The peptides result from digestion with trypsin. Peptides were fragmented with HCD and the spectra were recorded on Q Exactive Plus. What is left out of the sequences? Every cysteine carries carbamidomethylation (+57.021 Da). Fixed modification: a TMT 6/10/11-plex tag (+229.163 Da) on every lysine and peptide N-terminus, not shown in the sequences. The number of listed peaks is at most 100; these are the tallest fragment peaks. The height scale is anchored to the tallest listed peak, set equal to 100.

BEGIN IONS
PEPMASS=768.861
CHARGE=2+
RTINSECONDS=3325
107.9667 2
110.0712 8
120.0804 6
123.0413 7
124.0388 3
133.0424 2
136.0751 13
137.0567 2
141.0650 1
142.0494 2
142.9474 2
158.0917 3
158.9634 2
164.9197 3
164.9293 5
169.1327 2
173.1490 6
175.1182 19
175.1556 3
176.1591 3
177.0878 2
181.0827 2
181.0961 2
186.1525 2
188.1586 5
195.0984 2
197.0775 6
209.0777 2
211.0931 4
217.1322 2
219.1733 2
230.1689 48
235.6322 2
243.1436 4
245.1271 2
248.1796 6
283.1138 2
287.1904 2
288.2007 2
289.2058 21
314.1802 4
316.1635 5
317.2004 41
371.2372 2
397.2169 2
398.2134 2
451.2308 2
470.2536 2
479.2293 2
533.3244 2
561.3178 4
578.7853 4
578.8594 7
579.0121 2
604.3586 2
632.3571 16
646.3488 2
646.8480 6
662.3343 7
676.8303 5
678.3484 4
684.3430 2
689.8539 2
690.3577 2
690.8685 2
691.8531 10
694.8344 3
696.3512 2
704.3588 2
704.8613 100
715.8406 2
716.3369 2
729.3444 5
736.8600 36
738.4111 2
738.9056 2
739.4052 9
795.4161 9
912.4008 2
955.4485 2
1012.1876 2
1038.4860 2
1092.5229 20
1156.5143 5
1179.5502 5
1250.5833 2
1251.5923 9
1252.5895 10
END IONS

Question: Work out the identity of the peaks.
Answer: 175.12 is y(1); 288.20 is y(2); 317.20 is b(1); 561.32 is b(3); 632.36 is b(4); 795.42 is b(5); 955.45 is b(6); 158.09 is y(1)-NH3; 371.24 is y(3)-CH4SO; 912.40 is y(7)-CH4SO; 1156.51 is y(9)-CH4SO; 1038.49 is b(7)-CH4SO; 289.21 is a(1); 533.32 is a(3); 604.36 is a(4); 736.86 is parent-CH4SO^2+; 316.16 is int. PFA; 479.23 is int. PFAY; 120.08 is imm F; 133.04 is imm C(cam); 136.08 is imm Y; 230.17 is cleaved tag

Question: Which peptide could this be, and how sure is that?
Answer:
#1 SPFAYCM(ox)M(ox)IR - very high, 99%

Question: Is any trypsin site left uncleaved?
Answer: No, none.

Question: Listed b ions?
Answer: b1, b3, b4, b5 and b6.

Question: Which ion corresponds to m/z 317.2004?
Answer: You are looking at b(1) at m/z 317.2004, which corresponds to the first residue (S), charge 1+.